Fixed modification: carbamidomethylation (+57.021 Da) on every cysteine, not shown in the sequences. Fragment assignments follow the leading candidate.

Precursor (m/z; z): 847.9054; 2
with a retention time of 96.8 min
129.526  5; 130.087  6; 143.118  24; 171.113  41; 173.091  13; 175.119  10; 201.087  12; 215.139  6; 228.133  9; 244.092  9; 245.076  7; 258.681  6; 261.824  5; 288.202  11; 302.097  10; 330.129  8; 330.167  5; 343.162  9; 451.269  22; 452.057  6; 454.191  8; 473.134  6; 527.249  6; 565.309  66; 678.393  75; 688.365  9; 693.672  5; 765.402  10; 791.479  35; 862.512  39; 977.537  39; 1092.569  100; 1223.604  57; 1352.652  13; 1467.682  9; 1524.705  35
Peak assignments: 1092.569 (y9) | 678.393 (y5) | 565.309 (y4) | 1223.604 (y10) | 171.113 (b2) | 862.512 (y7) | 977.537 (y8) | 1524.705 (y13) | 791.479 (y6) | 143.118 (a2) | 451.269 (y3) | 1352.652 (y11) | 288.202 (y2) | 302.097 (internal-GDE) | 175.119 (y1) | 343.162 (b4) | 244.092 (internal-AGD) | 1467.682 (y12) | 228.133 (b3) | 454.191 (b5-18) | 245.076 (internal-DE)
Ranked matches:
1. VAGDEMDDAIINYIR [99%]
Chemical formula: C72H115N19O26S
Theoretical neutral mass: 1693.7981 Da
Precursor error: -1.1 ppm
Cleavages seen: 13 of 14
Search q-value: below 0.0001
Source protein: Cell shape-determining protein MreB (mreB, Q01465)
Location: 182-196
Taxon: Bacillus subtilis
Precursor neutral mass: 1693.796 Da
Residues the ladder does not order: V1-A2

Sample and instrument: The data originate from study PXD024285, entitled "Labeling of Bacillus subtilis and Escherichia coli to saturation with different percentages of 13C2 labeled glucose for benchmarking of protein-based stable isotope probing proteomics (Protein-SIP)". Species listed for the study: Escherichia coli and Bacillus subtilis subsp. subtilis 6051-HGW. The sample: strain: ATCC 6051; material: cells; medium: Bacillus minimal medium with glucose; treatment: glucose-2-13C labeling; dose: 0% 13C2 glucose (natural abundance). Protease: trypsin. Tandem mass spectra were obtained on Q Exactive Plus by means of HCD fragmentation.